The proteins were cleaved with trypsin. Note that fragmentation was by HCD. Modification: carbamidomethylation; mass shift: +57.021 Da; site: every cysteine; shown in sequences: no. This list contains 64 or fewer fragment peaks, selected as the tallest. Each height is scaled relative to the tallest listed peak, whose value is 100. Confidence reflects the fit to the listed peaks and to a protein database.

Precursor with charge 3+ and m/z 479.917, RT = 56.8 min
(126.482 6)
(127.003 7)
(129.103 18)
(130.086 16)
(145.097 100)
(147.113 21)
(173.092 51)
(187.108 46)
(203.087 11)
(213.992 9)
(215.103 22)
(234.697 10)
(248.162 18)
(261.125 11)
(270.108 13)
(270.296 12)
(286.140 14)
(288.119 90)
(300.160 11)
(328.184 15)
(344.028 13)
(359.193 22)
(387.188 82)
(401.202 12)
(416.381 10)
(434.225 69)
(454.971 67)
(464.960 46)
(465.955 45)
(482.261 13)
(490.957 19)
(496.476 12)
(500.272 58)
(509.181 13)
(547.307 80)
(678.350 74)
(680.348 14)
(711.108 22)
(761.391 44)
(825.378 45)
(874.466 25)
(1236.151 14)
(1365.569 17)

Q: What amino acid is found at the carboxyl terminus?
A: Lysine, K.

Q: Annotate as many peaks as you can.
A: 147.113 (y1 +K), 248.162 (y2 +T), 434.225 (y4 +DA), 547.307 (y5 +L), 678.350 (y6 +M), 825.378 (y7 +M(+15.99)), 173.092 (b2 +TA), 288.119 (b3 +D), 387.188 (b4 +V), 500.272 (b5 +I), 129.103 (y1-H2O), 130.086 (y1-NH3), 761.391 (y7-CH4SO), 874.466 (y8-CH4SO), 270.108 (b3-H2O), 482.261 (b5-H2O), 145.097 (a2), 359.193 (a4), 187.108 (internal DV-CO), 215.103 (internal DV), 261.125 (internal IM(+15.99)), 286.140 (internal ADV), 328.184 (internal DVI), 401.202 (internal LDAT)

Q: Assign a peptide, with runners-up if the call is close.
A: {"TADVIIM(+15.99)MLDATK": 0.98}